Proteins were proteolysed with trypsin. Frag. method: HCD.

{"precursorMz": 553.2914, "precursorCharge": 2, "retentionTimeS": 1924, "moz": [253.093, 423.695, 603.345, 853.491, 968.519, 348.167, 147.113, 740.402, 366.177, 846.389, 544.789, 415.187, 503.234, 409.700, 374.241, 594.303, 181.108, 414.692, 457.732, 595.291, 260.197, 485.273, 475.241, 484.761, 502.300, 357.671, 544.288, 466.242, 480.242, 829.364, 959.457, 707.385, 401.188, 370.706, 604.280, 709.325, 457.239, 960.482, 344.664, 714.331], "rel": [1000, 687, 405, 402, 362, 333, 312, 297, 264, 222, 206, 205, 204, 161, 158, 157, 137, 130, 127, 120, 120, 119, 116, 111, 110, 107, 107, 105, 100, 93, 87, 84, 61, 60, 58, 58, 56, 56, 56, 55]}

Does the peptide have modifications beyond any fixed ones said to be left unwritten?
No, there is none to report.

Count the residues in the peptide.
Residues: 9.

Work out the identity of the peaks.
[(147.113, "y1"), (253.093, "b2"), (260.197, "y2"), (348.167, "b3-18"), (357.671, "b6-18^2"), (366.177, "b3"), (370.706, "y6^2"), (374.241, "y3"), (414.692, "b7-18^2"), (415.187, "b7-17^2"), (423.695, "b7^2"), (457.239, "int TQNI"), (475.241, "a4"), (480.242, "b8^2"), (484.761, "y8^2"), (485.273, "y4-17"), (502.300, "y4"), (503.234, "b4"), (544.288, "prec-18^2"), (603.345, "y5"), (604.280, "b5"), (714.331, "b6-18"), (740.402, "y6"), (829.364, "b7-17"), (846.389, "b7"), (853.491, "y7"), (959.457, "b8"), (968.519, "y8")]

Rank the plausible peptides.
HDLHTQNIK, 99%

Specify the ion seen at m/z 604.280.
m/z 604.280 is b5: the first 5 residues (HDLHT), charge 1+.